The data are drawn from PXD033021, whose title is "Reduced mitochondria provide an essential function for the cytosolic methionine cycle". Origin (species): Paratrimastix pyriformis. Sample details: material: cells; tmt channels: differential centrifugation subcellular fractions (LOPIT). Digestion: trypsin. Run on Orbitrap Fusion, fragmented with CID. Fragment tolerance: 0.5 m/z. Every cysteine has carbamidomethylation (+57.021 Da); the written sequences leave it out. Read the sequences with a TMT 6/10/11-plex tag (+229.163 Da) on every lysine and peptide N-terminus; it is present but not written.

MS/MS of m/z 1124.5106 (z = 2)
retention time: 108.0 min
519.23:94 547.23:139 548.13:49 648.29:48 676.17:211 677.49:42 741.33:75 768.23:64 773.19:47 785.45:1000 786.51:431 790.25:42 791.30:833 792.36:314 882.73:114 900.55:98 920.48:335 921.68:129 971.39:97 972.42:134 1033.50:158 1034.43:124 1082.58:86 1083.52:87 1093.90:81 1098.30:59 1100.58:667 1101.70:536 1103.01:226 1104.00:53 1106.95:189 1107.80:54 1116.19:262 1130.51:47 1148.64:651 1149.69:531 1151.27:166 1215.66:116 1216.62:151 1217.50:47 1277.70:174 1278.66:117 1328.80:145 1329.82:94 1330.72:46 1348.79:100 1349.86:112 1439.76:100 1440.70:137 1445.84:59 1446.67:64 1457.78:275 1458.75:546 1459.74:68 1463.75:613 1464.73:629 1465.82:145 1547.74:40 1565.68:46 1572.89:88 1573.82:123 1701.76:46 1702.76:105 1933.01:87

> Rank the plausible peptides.
STEEDEIDEADTFTFNR
Probability: 0.99
Other candidates: nothing close

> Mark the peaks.
785.45: y_6 | 900.55: y_7 +D | 971.39: y_8 +A | 1100.58: y_9 +E | 1215.66: y_10 +D | 1328.80: y_11 +I | 1457.78: y_12 +E | 1572.89: y_13 +D | 1701.76: y_14 +E | 547.23: b_3 +STE | 676.17: b_4 +E | 791.30: b_5 +D | 920.48: b_6 +E | 1033.50: b_7 +I | 1148.64: b_8 +D | 1277.70: b_9 +E | 1348.79: b_10 +A | 1463.75: b_11 +D | 1082.58: y_9-18 | 1083.52: y_9-17 | 1439.76: y_12-18 | 1440.70: y_12-17 | 773.19: b_5-18 | 1130.51: b_8-18 | 1445.84: b_11-18 | 1446.67: b_11-17 | 1547.74: b_12-17 | 648.29: a_4 | 519.23: a_3 or y_4-18 | 548.13: b_3 isotope | 786.51: y_6 isotope | 792.36: b_5 isotope | 921.68: b_6 isotope | 1034.43: b_7 isotope | 1101.70: y_9 isotope | 1149.69: b_8 isotope | 1278.66: b_9 isotope | 1329.82: y_11 isotope | 1464.73: b_11 isotope

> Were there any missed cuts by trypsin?
It has none.

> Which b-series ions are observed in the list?
b3, b4, b5, b6, b7, b8, b9, b10 and b11.

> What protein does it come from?
Cullin 1 (PAPYR_2292, A0ABQ8UQZ9), residues 673 to 689.